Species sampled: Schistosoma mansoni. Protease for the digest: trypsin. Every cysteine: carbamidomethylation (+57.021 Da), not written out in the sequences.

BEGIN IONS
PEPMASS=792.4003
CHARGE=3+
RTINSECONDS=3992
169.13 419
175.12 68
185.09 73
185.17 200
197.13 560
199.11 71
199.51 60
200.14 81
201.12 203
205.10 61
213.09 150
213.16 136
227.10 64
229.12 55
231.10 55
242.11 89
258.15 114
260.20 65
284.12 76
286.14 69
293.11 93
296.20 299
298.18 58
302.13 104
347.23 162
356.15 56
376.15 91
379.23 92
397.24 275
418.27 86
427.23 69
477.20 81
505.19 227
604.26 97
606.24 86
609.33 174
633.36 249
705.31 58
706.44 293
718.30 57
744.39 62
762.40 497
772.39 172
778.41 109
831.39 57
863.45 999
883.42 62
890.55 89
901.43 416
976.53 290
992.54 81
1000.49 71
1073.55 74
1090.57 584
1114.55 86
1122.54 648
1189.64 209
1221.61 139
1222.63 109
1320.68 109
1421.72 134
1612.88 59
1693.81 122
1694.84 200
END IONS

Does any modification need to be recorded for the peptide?
None.

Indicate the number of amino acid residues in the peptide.
Residues: 22.

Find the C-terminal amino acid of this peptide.
Lysine, written K.

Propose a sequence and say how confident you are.
DGIPVVTPDYEVNLTENTASLK
Confidence: 90%

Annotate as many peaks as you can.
{"863.45": "y8", "1090.57": "y10", "762.40": "y7", "296.20": "int(PVV)", "976.53": "y9", "397.24": "int(PVVT)", "633.36": "y6", "505.19": "int(PDYE)", "1189.64": "y11", "201.12": "y4-NH3^2", "609.33": "int(PVVTPD)", "347.23": "y3", "258.15": "a3", "604.26": "int(PDYEV)", "376.15": "int(PDY)", "418.27": "y4", "477.20": "int(TPDY)", "1073.55": "y10-NH3", "286.14": "b3", "260.20": "y2", "744.39": "y7-H2O", "298.18": "int(VTP)", "718.30": "int(PDYEVN)"}

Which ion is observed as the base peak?
m/z 863.45: y8, the last 8 residues (TENTASLK), charge 1+.

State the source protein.
Nesprin-1 (A0A5K4FED1), residues 1215 to 1236 (shared; other genes: 2).

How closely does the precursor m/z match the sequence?
Taking 792.4041 as the calculated m/z, the error equals -4.8 ppm.